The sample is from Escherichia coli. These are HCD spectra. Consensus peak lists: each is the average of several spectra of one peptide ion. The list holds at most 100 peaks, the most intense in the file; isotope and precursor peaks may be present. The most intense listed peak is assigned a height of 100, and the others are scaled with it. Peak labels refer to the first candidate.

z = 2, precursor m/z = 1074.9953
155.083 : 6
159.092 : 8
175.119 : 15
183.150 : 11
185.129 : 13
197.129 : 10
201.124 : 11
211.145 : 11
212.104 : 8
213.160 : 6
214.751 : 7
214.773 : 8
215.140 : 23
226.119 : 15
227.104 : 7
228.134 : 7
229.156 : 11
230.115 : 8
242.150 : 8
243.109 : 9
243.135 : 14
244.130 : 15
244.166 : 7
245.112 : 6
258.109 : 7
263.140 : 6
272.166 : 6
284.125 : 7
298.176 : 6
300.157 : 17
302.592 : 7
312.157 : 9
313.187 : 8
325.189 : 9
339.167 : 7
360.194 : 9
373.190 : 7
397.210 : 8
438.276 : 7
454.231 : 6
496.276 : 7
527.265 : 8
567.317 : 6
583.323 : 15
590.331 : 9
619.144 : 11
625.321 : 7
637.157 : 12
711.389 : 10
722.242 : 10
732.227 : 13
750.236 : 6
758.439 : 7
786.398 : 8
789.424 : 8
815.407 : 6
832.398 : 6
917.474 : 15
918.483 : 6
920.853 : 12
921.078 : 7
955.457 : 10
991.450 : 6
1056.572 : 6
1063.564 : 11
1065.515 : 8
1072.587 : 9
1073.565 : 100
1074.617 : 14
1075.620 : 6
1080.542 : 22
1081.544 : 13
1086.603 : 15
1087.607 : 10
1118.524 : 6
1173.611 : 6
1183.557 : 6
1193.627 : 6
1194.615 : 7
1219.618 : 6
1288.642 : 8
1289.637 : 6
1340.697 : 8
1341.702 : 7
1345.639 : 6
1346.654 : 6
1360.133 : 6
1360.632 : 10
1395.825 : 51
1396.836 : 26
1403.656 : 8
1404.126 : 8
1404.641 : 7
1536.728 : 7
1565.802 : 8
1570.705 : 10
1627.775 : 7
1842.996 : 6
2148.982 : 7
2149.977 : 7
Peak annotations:
y1+: 175.119
y3-NH3+: 373.190
y4+: 527.265
y6+: 711.389
y8+: 955.457
y9+: 1118.524
y11+: 1288.642
y11+ M+1: 1289.637
y13+: 1536.728
prec+: 2148.982
prec+ M+1: 2149.977
Top hit: PAEAEDTFGLYEDLAHSQR
Posterior probability: 90%
Mods: none | Share of listed intensity explained: 9% | Protein match: Lipophilic envelope-spanning tunnel protein B (letB, P76272) | Protein positions: 261-279